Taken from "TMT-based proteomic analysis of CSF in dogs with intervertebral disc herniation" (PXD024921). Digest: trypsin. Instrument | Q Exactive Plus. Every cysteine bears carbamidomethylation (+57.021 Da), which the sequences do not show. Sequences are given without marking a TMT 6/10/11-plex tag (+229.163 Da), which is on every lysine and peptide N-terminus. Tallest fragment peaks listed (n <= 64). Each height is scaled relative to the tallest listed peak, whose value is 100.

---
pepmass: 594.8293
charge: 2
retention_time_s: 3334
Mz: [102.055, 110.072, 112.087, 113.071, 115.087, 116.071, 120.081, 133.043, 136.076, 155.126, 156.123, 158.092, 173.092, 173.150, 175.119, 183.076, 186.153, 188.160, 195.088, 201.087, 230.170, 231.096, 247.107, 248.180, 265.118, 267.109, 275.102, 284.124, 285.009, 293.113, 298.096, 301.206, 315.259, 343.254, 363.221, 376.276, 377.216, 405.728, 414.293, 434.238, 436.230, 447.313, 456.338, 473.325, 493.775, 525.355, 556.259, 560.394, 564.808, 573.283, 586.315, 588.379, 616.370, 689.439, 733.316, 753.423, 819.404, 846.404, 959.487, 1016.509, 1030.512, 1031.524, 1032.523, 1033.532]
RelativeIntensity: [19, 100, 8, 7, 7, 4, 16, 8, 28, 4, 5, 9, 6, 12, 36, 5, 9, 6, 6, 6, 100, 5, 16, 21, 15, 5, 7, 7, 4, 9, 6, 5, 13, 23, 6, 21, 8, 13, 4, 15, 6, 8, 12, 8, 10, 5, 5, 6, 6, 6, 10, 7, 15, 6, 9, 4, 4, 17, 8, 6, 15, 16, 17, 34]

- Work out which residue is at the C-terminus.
  Arginine (R)

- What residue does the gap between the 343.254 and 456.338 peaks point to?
  Delta = 113.084; match: leucine or isoleucine (L/I) (residue mass 113.084).

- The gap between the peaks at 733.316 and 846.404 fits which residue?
  The gap comes to 113.088. The residue that fits is leucine or isoleucine (L/I), residue mass 113.084.

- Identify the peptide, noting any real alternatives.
  1) LLCHGGFR (prob. 99%)

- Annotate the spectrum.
  175.119: y1 | 436.230: y4 | 573.283: y5 | 733.316: y6 | 846.404: y7 | 343.254: b1 | 456.338: b2 | 616.370: b3 | 753.423: b4 | 377.216: b4²⁺ | 405.728: b5²⁺ | 434.238: b6²⁺ | 158.092: y1-NH3 | 556.259: y5-NH3 | 315.259: a1 | 588.379: a3 | 586.315: parent-NH3²⁺ | 110.072: immonium H | 112.087: immonium R-NH3 | 120.081: immonium F | 133.043: immonium C(cam) | 230.170: cleaved tag

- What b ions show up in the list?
  b1, b2, b3, b4, b5 and b6.

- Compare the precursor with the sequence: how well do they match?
  m/z (calc) = 594.8291; error = +0.3 ppm.